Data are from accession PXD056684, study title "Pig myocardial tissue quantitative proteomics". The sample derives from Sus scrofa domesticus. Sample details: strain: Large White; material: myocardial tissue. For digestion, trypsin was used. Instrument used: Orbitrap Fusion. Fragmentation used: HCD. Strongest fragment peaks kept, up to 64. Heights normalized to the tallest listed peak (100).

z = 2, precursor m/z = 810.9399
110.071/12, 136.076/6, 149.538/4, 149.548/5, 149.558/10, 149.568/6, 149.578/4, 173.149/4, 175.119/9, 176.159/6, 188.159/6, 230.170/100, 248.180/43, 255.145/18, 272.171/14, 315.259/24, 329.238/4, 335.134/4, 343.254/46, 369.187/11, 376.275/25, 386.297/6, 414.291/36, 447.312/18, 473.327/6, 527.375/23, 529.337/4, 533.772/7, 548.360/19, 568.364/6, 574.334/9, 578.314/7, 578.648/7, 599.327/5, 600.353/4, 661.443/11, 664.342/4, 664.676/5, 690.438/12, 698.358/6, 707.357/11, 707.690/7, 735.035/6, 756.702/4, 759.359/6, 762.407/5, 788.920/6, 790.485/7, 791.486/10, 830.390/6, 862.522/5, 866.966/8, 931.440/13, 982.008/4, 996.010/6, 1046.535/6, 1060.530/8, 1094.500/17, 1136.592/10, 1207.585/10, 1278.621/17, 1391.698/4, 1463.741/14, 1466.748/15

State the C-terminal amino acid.
Arginine, symbol R.

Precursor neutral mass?
Taking the proton mass 1.00728 off the m/z and then multiplying by 2 gives 1619.865 Da.

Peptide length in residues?
Peptide length = 13 residues.

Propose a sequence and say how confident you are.
(+229.16)-LALYTAC(+57.02)GGVNPR
ID confidence: firm
Alternatives: none in contention

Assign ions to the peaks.
230.170 = intact tag, 343.254 = b1, 414.291 = b2, 315.259 = a1, 527.375 = b3, 255.145 = y2-NH3, 1278.621 = y12, 1094.500 = y10, 272.171 = y2, 931.440 = y9, 690.438 = b4, 369.187 = y3-NH3, 1207.585 = y11, 791.486 = b5, 1136.592 = b9, 175.119 = y1, 386.297 = a2, 830.390 = y8, 759.359 = y7, 136.076 = Imm-Y, 862.522 = b6, 599.327 = y6

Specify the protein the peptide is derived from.
Malic enzyme (A0A8D0P6J2), residues 238 to 250 (other genes whose proteins hold it: 21).

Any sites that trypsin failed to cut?
No.

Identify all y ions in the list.
y1, y2, y6, y7, y8, y9, y10, y11 and y12.

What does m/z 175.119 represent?
Peak at m/z 175.119, assigned y1: the last residue (R), charge 1+.